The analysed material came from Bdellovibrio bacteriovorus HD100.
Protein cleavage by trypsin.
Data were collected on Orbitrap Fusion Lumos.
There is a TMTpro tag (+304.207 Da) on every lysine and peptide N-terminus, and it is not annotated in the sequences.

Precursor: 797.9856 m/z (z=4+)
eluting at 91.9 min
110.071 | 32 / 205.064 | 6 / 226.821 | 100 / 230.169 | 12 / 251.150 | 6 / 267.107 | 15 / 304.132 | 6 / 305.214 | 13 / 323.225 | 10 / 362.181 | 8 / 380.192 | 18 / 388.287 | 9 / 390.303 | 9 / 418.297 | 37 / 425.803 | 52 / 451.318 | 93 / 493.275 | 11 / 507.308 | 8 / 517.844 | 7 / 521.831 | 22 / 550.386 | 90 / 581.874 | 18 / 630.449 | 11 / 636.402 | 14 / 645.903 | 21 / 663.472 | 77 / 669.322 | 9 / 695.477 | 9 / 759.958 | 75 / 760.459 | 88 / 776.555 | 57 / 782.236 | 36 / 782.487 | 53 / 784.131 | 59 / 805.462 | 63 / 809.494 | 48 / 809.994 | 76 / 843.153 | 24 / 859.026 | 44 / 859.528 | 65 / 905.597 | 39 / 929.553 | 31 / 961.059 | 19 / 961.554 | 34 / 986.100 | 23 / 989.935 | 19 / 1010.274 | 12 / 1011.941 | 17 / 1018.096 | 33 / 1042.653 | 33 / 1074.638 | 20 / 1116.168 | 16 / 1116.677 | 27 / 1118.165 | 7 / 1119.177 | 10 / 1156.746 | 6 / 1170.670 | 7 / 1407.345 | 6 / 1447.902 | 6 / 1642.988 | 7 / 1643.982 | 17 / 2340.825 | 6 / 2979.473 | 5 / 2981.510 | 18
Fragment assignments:
mz,ion
451.318,y1
550.386,y2
663.472,y3
776.555,y4
905.597,y5
1042.653,y6
521.831,y6^2
418.297,b1
425.803,b2^2
517.844,b4^2
581.874,b5^2
645.903,b6^2
759.958,b8^2
809.494,b9^2
859.026,b10^2
961.059,b12^2
390.303,a1
205.064,internal M(+15.99)G
251.150,internal LH
267.107,internal HE
304.132,internal VM(+15.99)G
362.181,internal LHE-18
380.192,internal LHE
493.275,internal LLHE
669.322,internal PSQQLD
110.071,imm H
305.214,tag ion
760.459,b8^2+i
809.994,b9^2+i
859.528,b10^2+i
961.554,b12^2+i
Sequences that fit:
1) IKPSQQLDVVM(+15.99)GLLHEIIVK [0.99]
Molecular formula: C127[13C]21H253N29[15N]6O38S | Error: -1.7 ppm | Intensity explained: 62% | Cleavages seen: 15 of 19 | Observed mass: 3187.913 Da | Residues whose order the peaks leave open: P3-S4, L7-D8, M11-G12